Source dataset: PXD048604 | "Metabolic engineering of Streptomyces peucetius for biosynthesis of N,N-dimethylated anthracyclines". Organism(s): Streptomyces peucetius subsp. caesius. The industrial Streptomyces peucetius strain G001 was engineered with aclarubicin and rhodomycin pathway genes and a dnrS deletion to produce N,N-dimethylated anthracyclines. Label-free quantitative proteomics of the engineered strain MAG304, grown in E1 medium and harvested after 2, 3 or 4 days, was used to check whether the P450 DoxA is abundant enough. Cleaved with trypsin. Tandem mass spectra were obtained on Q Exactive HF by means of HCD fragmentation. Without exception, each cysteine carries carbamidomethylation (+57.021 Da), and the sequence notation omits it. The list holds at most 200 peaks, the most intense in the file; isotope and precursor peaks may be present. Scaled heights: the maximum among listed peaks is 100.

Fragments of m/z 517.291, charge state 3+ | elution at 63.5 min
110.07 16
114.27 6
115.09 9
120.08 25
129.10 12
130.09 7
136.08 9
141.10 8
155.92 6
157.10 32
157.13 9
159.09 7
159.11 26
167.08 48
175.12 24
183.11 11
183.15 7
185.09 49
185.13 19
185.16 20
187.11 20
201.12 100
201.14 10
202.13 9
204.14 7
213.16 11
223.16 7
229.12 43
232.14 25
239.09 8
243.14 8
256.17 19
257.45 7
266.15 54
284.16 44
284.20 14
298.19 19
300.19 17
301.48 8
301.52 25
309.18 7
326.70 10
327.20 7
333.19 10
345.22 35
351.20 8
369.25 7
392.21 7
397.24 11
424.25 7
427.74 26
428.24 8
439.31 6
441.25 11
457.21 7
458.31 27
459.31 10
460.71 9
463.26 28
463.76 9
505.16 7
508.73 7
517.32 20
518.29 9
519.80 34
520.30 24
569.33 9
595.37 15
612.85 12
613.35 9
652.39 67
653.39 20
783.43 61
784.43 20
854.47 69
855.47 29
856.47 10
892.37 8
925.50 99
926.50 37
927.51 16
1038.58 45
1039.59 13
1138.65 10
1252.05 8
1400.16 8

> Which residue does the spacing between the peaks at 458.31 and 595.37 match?
The distance between the peaks is 137.06, which fits the residue mass of histidine (H), 137.06.

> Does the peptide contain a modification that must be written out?
No, none.

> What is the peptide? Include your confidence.
#1 VEPSVLAAMGHILGR - 0.99

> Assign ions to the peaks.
{"201.12": "a2", "925.50": "y9", "854.47": "y8", "652.39": "y6", "783.43": "y7", "266.15": "internal PSV-H2O", "185.09": "internal PS", "167.08": "internal PS-H2O", "1038.58": "y10", "284.16": "internal PSV", "229.12": "b2", "926.50": "y9 M+1", "345.22": "y3", "519.80": "y10(2+)", "157.10": "internal PS-CO", "855.47": "y8 M+1", "463.26": "y9(2+)", "458.31": "y4", "159.11": "internal SV-CO", "427.74": "y8(2+)", "232.14": "y2", "175.12": "y1", "520.30": "y10(2+) M+1", "187.11": "internal SV", "185.16": "internal VL-CO", "784.43": "y7 M+1", "653.39": "y6 M+1", "298.19": "y5(2+)", "256.17": "internal LAA", "185.13": "internal LA", "300.19": "internal SVL", "110.07": "H immonium", "927.51": "y9 M+2", "595.37": "y5", "284.20": "internal VLA", "1039.59": "y10 M+1", "612.85": "y12(2+)", "441.25": "y13(3+)", "397.24": "internal PSVL", "213.16": "internal VL", "326.70": "y6(2+)", "856.47": "y8 M+2", "459.31": "y4 M+1", "569.33": "y11(2+)", "202.13": "a2 M+1", "463.76": "y9(2+) M+1", "157.13": "internal LA-CO", "613.35": "y12(2+) M+1", "428.24": "y8(2+) M+1", "392.21": "y7(2+)", "327.20": "y6(2+) M+1"}